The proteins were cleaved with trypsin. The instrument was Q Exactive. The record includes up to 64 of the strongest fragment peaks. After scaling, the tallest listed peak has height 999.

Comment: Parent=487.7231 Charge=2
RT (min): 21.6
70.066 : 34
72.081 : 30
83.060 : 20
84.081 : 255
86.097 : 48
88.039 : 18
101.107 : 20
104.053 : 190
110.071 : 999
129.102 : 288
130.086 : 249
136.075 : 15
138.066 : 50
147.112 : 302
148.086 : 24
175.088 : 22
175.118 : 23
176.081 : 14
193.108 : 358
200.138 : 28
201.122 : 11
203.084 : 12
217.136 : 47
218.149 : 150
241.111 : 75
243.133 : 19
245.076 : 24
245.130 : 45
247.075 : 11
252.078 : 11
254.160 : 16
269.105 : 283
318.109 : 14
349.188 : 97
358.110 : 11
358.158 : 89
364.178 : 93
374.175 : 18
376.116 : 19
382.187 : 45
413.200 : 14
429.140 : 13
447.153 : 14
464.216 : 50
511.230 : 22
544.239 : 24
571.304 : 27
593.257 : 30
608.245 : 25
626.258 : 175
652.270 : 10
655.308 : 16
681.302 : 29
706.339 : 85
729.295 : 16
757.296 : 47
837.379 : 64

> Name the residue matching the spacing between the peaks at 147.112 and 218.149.
Observed difference: 71.037. Matching residue: alanine (A). Residue mass: 71.037.

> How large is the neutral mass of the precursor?
A neutral mass of 973.432 Da follows from (m/z − 1.00728) × 2.

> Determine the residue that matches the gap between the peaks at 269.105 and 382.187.
The gap equals 113.082 and corresponds to leucine or isoleucine (L/I), which has a residue mass of 113.084.

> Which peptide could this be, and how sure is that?
- HMLEDMAK - 0.99

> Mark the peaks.
84.081: immonium K-NH3
86.097: immonium L/I
88.039: immonium D
101.107: immonium K
104.053: immonium M
110.071: immonium H
129.102: y1-H2O
130.086: y1-NH3
147.112: y1
175.088: int. MA-CO
200.138: y2-H2O
201.122: y2-NH3
203.084: int. MA
217.136: int. ML-CO
218.149: y2
241.111: a2
243.133: int. LE
245.076: int. ED
245.130: int. ML
247.075: int. DM
269.105: b2
318.109: int. DMA
349.188: y3
358.158: int. LED
364.178: b3-H2O
374.175: int. MLE
376.116: int. EDM
382.187: b3
447.153: int. EDMA
464.216: y4
511.230: b4
593.257: y5
608.245: b5-H2O
626.258: b5
706.339: y6
757.296: b6
837.379: y7